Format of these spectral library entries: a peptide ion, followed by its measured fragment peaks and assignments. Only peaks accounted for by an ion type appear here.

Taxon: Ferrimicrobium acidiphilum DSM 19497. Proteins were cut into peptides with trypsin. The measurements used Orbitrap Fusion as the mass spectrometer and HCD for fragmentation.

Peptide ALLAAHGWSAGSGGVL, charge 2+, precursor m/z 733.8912
(185.129,8)(b2)  (298.213,7)(b3)  (618.815,25)(b14^2)  (820.450,16)(b8)  (907.477,11)(b9)
(978.518,16)(b10)  (1035.543,18)(b11)  (1122.571,14)(b12)  (1179.584,13)(b13)  (1236.617,100)(b14)
Reliability: 99%